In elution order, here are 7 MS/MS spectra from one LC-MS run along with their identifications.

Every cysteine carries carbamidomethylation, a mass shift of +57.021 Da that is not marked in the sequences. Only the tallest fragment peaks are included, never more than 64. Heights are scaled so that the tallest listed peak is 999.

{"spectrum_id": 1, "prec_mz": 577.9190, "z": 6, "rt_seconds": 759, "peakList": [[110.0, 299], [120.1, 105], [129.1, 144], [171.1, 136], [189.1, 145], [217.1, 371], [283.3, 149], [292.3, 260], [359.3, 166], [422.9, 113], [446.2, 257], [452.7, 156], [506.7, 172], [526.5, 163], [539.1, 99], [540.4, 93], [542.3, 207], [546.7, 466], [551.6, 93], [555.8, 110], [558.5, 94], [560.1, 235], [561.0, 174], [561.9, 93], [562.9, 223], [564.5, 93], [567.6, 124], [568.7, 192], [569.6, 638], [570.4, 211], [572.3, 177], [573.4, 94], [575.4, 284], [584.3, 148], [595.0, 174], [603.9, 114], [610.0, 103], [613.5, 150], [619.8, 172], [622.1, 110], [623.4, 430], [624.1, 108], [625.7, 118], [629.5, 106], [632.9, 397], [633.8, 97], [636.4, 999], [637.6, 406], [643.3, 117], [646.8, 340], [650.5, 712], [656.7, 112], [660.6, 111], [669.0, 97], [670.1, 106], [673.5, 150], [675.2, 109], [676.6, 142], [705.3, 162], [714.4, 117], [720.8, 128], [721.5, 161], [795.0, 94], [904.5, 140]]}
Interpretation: TDAPAKHDEHDSHHGTNNFYHM(ox)PSHHSPSR
ID confidence: 0.90
Modifications: oxidation on M22
Formula: C145H204N50O49S
Intensity explained: 18%
Species: Toxoplasma gondii
Peak labels:
y3 359.3
y4 446.2
y8 904.5
y9++ 526.5
y10++ 595.0
y11++ 676.6
b2 217.1
b6 584.3
a2 189.1
b7 or b13++ 721.5
H immonium 110.0
F immonium 120.1

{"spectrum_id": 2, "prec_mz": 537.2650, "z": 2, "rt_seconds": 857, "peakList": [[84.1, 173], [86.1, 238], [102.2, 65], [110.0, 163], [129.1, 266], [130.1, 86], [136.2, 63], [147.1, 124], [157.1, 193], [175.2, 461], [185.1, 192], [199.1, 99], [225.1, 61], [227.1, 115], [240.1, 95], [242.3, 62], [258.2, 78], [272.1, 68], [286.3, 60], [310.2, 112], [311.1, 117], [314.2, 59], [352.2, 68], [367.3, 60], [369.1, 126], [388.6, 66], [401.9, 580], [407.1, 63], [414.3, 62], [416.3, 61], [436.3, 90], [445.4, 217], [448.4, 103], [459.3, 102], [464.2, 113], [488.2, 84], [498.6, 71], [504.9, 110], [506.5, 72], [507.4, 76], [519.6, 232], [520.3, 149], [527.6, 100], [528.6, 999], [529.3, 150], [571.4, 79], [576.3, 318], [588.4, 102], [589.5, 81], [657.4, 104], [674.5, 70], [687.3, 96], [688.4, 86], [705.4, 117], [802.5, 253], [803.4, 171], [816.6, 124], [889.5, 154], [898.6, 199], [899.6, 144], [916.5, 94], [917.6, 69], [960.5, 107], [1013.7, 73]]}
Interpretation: IASPEGASGER
ID confidence: 0.99
Modifications: none
Formula: C43H72N14O18
Intensity explained: 44%
Species: Toxoplasma gondii
Peak labels:
y1 175.2
y4 448.4
y6 576.3
y7 705.4
y8 802.5
y8++ 401.9
y9 889.5
y9++ 445.4
y10 960.5
b2 185.1
b3 272.1
b4 369.1
y2-H2O 286.3
y7-H2O 687.3
y1-H2O or a2 157.1
p-H2O++ 528.6

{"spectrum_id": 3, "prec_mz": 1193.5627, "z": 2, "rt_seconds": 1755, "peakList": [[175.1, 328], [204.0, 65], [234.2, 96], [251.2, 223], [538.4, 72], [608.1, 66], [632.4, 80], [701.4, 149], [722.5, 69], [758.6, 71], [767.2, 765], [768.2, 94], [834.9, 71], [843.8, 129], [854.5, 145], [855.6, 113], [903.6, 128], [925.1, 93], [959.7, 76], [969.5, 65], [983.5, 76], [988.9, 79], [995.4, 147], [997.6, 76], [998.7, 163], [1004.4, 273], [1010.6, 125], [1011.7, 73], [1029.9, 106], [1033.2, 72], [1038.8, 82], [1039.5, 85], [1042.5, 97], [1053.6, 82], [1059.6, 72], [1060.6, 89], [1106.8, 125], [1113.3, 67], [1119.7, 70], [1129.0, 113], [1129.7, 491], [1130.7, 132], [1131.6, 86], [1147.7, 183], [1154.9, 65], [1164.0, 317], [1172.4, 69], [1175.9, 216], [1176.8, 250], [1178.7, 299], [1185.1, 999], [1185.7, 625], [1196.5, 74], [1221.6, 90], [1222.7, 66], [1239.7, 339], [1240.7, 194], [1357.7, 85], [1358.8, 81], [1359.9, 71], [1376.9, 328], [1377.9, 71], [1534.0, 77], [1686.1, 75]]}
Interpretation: LHENSASDRHPLAQEYFSER
ID confidence: 0.99
Modifications: none
Formula: C102H152N32O35
Intensity explained: 40%
Species: Toxoplasma gondii
Peak labels:
y1 175.1
y4 538.4
y5 701.4
y10 1239.7
y11 1376.9
y12++ 767.2
y15++ 903.6
b2 251.2
b8 854.5
b9 1010.6
b10 1147.7
b12 1357.7
b16++ 925.1
b17++ 998.7
b19++ 1106.8
y10-H2O 1221.6
y18-H2O++ 1059.6
b2-NH3 234.2
b7-NH3 722.5
a10 1119.7
b9 M+1 1011.7
y10 M+1 1240.7
b12 M+1 1358.8
y11 M+1 1377.9

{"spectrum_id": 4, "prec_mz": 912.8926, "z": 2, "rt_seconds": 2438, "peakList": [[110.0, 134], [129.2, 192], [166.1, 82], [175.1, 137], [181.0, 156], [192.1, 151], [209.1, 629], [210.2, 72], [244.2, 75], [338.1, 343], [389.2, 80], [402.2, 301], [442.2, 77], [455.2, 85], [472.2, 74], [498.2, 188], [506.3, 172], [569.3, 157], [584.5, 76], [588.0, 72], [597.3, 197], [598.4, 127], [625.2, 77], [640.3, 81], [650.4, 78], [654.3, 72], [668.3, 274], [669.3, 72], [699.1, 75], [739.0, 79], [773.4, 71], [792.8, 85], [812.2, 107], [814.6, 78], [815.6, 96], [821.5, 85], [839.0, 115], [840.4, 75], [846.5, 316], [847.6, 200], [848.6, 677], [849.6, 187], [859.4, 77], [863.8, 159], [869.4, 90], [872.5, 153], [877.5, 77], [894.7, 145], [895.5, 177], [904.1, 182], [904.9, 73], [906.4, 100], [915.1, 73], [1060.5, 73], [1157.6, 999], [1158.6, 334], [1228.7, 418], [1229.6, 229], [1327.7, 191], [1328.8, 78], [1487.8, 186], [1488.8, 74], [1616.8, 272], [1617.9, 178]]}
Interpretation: AHECVAPGYCYDLGGR
ID confidence: 0.99
Modifications: only the fixed ones
Formula: C77H113N23O25S2
Intensity explained: 57%
Species: Toxoplasma gondii
Peak labels:
y1 175.1
y4 402.2
y7 840.4
y9 1060.5
y10 1157.6
y11 1228.7
y12 1327.7
y13 1487.8
y14 1616.8
y15++ 877.5
b2 209.1
b3 338.1
b4 498.2
b5 597.3
b6 668.3
b6-H2O 650.4
a2 181.0
a5 569.3
a6 640.3
p-H2O++ 904.1
H immonium 110.0
b6 M+1 669.3
y10 M+1 1158.6
y11 M+1 1229.6
y12 M+1 1328.8
y13 M+1 1488.8
y14 M+1 1617.9

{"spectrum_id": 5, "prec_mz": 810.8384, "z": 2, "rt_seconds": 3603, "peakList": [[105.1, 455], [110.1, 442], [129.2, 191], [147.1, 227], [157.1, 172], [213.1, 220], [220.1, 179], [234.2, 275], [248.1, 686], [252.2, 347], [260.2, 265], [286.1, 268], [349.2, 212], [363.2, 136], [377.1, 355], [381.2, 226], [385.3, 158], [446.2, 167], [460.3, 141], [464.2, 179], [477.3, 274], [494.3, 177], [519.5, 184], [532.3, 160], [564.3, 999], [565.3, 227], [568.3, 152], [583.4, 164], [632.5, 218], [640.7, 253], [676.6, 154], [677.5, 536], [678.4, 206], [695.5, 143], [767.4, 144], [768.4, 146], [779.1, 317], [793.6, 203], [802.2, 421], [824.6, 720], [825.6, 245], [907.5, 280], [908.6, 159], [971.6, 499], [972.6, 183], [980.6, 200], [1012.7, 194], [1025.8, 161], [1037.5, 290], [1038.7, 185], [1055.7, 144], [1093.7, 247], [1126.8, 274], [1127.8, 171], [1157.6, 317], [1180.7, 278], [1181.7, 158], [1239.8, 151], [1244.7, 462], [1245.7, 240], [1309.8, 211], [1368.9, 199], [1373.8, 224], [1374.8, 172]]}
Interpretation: SCESWM(ox)FLSQDSK
ID confidence: 0.99
Modifications: oxidation on M6
Formula: C68H101N17O25S2
Intensity explained: 51%
Species: Toxoplasma gondii
Peak labels:
y1 147.1
y2 234.2
y4 477.3
y5 564.3
y6 677.5
y7 824.6
y8 971.6
y9 1157.6
y10 1244.7
y11 1373.8
y12++ 767.4
b2 248.1
b3 377.1
b4 464.2
y1-H2O 129.2
y4-NH3 460.3
b4-H2O 446.2
a2 220.1
a3 or y3 349.2
p-H2O++ 802.2
y5 M+1 565.3
y6 M+1 678.4
y7 M+1 825.6
y8 M+1 972.6
y10 M+1 1245.7
y11 M+1 1374.8

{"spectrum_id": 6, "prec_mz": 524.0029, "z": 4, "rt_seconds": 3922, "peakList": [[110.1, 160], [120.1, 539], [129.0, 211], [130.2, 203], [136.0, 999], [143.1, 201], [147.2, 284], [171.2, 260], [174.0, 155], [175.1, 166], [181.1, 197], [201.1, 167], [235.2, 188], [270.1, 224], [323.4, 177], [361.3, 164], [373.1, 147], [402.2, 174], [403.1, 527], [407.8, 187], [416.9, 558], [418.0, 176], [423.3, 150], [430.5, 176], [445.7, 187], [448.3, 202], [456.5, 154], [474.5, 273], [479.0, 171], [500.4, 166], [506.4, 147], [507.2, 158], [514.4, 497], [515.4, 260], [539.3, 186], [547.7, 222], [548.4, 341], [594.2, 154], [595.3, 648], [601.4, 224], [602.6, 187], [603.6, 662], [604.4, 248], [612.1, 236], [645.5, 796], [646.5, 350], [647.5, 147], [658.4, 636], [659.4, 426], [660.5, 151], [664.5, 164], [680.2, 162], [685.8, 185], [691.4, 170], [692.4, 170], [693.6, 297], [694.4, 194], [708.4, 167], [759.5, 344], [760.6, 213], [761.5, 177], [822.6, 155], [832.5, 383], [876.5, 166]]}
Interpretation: SM(ox)VNFLYQFDPAHAATHK
ID confidence: 0.99
Modifications: oxidation on M2
Formula: C95H137N25O27S
Intensity explained: 33%
Species: Toxoplasma gondii
Peak labels:
y1 147.2
y4 456.5
y6 664.5
y8 832.5
y8++ 416.9
y9++ 474.5
y10++ 547.7
y11++ 612.1
y12++ 693.6
b2 235.2
b4 448.3
b5 595.3
b6 708.4
b6-NH3 691.4
H immonium 110.1
F immonium 120.1
Y immonium 136.0

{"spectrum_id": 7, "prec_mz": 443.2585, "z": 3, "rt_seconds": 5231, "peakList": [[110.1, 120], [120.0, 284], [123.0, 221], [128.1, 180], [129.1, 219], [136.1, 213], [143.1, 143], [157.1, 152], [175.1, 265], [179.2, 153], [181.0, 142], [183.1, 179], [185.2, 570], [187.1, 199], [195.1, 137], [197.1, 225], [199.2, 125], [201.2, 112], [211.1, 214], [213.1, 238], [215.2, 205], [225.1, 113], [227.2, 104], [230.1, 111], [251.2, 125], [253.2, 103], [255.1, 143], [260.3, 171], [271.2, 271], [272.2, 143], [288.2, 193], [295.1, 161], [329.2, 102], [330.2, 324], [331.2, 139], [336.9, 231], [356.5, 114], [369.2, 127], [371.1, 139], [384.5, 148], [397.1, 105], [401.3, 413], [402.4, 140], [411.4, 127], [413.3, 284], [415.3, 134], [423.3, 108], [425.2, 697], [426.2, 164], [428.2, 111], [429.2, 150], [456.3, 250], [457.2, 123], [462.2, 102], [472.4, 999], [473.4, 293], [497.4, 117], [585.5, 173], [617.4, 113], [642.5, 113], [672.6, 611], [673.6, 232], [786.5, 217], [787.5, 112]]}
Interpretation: VDDVLGSGLALLR
ID confidence: 0.99
Modifications: none
Formula: C58H102N16O19
Intensity explained: 31%
Species: Toxoplasma gondii
Peak labels:
y1 175.1
y2 288.2
y3 401.3
y4 472.4
y5 585.5
y6 642.5
y8 786.5
b3 330.2
b4 429.2
y1-H2O 157.1
y2-NH3 271.2
a2 187.1
y3 M+1 402.4
y4 M+1 473.4
y8 M+1 787.5

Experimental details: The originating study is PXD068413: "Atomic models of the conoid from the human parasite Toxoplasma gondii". Taxonomy: Toxoplasma gondii. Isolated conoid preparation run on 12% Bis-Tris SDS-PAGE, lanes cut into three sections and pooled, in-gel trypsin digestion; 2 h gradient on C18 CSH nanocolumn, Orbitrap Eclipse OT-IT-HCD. Enzyme used for proteolysis: trypsin. The mass spectrometer used for acquisition was Orbitrap Eclipse. Fragment masses are of low resolution, good to about 0.5 m/z.